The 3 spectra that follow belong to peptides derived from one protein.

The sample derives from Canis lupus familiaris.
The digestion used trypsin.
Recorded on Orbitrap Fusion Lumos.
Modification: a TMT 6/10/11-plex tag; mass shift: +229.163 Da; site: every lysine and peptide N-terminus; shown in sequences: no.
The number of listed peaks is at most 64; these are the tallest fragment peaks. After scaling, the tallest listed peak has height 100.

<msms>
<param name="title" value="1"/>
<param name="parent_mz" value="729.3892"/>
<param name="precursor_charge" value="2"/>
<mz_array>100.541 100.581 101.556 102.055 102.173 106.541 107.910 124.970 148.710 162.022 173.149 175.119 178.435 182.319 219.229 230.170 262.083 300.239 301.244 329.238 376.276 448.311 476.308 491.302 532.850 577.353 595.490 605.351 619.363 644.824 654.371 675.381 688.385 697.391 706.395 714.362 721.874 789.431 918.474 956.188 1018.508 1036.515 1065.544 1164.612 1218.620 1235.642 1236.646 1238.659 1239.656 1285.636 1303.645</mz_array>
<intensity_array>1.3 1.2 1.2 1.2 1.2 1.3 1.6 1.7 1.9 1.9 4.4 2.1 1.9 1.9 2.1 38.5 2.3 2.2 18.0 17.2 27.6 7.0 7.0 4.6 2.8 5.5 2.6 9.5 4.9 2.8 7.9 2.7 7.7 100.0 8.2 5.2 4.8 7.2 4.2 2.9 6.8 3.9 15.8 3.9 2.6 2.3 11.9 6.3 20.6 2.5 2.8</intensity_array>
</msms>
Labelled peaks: 102.055: immonium E, 230.170: whole tag, 301.244: a1, 329.238: b1, 376.276: y1, 448.311: a2, 476.308: b2, 491.302: y2, 577.353: a3, 605.351: b3, 619.363: y3, 688.385: y4-H2O, 697.391: parent-CH4SO²⁺, 706.395: y4, 789.431: y5-CH4SO, 918.474: y6-CH4SO, 1018.508: b7-CH4SO, 1065.544: y7-CH4SO
Suggested sequence: VFEM(ox)SQDK
Confidence: 99%

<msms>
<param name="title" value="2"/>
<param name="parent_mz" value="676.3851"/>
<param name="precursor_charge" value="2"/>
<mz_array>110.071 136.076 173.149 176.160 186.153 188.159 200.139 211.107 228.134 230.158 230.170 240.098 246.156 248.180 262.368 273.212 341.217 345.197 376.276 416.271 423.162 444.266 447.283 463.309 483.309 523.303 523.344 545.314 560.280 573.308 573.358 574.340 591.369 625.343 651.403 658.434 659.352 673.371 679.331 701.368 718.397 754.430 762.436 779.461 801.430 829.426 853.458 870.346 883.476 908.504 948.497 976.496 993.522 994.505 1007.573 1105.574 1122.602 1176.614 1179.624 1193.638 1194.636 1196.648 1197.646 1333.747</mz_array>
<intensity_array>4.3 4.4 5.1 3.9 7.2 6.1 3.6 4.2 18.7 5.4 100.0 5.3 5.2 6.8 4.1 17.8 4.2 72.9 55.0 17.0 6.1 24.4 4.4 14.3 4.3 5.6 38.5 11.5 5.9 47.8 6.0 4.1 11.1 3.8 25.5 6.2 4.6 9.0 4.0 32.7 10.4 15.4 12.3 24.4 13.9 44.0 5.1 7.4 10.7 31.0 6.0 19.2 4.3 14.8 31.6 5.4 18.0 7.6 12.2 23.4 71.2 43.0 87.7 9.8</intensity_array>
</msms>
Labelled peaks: 230.170: whole tag, 345.197: b1, 376.276: y1, 416.271: a2, 444.266: b2, 523.344: y2, 545.314: a3, 573.308: b3, 651.403: y3, 673.371: a4, 701.368: b4, 762.436: y4-NH3, 779.461: y4, 801.430: a5, 829.426: b5, 908.504: y5, 948.497: a6, 976.496: b6, 1007.573: y6
Suggested sequence: DVEQQFK
Confidence: 99%

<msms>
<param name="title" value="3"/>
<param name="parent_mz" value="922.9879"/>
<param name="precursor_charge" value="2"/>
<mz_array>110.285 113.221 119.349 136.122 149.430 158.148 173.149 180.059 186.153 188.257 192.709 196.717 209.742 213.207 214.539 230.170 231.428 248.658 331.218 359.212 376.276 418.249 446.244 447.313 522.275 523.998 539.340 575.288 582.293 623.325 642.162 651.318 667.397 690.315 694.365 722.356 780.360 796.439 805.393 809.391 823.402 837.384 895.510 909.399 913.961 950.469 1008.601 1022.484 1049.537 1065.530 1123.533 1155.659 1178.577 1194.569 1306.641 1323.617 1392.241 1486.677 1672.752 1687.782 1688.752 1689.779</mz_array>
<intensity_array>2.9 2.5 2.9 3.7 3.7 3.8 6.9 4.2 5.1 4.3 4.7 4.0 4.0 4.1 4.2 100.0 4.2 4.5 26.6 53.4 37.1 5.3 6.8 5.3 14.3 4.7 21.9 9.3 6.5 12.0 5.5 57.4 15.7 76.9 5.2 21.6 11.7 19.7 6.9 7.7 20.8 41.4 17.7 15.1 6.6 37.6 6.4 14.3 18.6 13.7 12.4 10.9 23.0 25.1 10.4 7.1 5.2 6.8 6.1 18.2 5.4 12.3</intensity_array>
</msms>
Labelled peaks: 230.170: whole tag, 331.218: a1, 359.212: b1, 376.276: y1, 418.249: a2, 446.244: b2, 539.340: y2, 575.288: b3, 667.397: y3, 690.315: b4, 796.439: y4, 809.391: a5, 837.384: b5, 895.510: y5, 950.469: b6, 1008.601: y6, 1049.537: b7, 1155.659: y7, 1178.577: b8, 1306.641: b9
Suggested sequence: ESEDFIVEQYK
Confidence: 99%

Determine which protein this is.
DNA replication licensing factor MCM6 (MCM6, A0A8C0NN33).

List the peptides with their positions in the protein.
DVEQQFK (167-173), VFEMSQDK (337-344), ESEDFIVEQYK (589-599).

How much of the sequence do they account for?
Of the 821 residues in the protein, the peptides cover 26, or 3%.